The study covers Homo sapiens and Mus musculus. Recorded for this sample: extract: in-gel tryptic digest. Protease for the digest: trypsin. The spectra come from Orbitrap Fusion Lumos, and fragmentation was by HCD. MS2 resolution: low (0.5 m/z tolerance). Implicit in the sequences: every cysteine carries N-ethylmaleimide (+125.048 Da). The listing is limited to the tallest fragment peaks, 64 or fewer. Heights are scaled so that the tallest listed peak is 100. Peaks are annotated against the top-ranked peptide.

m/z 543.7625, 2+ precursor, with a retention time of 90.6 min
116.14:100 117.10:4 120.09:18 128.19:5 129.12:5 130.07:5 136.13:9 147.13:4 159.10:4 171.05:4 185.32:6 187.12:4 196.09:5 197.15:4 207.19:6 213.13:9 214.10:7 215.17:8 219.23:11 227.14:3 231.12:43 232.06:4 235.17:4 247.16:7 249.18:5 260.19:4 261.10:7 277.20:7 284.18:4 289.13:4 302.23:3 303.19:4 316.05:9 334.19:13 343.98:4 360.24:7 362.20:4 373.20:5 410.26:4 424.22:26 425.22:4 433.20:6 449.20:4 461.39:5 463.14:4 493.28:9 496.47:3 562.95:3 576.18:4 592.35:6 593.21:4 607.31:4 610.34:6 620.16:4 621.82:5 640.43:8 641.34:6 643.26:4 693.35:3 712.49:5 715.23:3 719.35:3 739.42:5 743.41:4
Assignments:
116.14 y1 +P
231.12 y2 +D
277.20 b2 +YI
424.22 b3 +M(ox)
610.34 b5 +VS
213.13 y2-H2O
592.35 b5-H2O
739.42 b6-H2O
249.18 a2
120.09 F immonium
425.22 b3 M+1
Hits:
1. YIM(ox)VSFVDP [0.99]
Mods: oxidation on M3
Calculated mass: 1085.5103 Da
Bonds covered: 5 of 8
Measured neutral mass: 1085.510 Da